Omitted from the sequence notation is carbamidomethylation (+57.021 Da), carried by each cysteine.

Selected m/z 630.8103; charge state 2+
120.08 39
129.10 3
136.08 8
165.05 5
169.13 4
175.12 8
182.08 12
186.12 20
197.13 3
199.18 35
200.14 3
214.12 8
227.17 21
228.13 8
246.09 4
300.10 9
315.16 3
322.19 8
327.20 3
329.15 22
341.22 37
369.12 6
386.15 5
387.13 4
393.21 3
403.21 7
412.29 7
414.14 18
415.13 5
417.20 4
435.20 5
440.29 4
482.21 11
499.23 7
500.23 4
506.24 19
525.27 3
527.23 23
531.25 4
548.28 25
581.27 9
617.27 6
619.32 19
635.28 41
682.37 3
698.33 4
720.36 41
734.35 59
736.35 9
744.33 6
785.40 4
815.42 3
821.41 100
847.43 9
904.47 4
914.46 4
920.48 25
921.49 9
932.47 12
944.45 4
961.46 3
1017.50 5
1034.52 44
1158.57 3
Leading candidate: LDKESYPVFY (0.55); else something unlisted (0.45)
Fragment assignments: 182.08 y1; 329.15 y2; 525.27 y4; 736.35 b6; 417.20 b7 2+; 932.47 b8; 914.46 b8-H2O; 904.47 a8; 120.08 immonium F; 136.08 immonium Y

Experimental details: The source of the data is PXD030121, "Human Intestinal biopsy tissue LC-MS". Sample source (organism): Homo sapiens. The sample: material: colon biopsy tissue; clinical group: severe ulcerative colitis; treatment: none (no infliximab history). Proteolysis was carried out with trypsin. The fragmentation method was HCD, and the measurements were made on Orbitrap Exploris 480.